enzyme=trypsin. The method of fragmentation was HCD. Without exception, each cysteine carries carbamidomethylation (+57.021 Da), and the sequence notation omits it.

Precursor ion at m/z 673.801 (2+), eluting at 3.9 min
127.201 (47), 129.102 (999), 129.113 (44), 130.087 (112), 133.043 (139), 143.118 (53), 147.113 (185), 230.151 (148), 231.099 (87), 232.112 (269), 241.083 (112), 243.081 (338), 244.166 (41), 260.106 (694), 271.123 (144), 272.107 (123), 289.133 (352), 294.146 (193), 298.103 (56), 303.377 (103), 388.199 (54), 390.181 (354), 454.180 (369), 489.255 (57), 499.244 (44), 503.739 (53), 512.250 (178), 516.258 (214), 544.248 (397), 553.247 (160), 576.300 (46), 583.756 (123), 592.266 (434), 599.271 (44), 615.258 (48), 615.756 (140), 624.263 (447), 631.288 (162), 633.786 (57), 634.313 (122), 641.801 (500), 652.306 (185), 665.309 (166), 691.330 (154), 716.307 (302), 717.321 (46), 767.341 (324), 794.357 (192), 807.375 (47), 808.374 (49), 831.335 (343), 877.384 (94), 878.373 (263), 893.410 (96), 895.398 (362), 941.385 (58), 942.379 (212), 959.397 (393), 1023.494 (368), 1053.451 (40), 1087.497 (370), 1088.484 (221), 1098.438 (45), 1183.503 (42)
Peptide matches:
  VCKQDYVCM(ox)K	0.99
Calculated mass: 1345.5829 Da
Bond coverage: 9 of 9
Matched peaks:
129.102,y1-H2O
130.087,y1-NH3
133.043,imm C(cam)
147.113,y1
230.151,y2-CH4SO
232.112,a2
260.106,b2
289.133,internal-CK
294.146,y2
388.199,b3
390.181,y3-CH4SO
454.180,y3
512.250,y8-CH4SO^2+
516.258,b4
544.248,y8^2+
553.247,y4
592.266,y9-CH4SO^2+
615.258,y9-H2O^2+
615.756,y9-NH3^2+
624.263,y9^2+
631.288,b5
641.801,p-CH4SO^2+
716.307,y5
767.341,y6-CH4SO
794.357,b6
831.335,y6
893.410,b7
895.398,y7-CH4SO
941.385,y7-H2O
942.379,y7-NH3
959.397,y7
1023.494,y8-CH4SO
1053.451,b8
1087.497,y8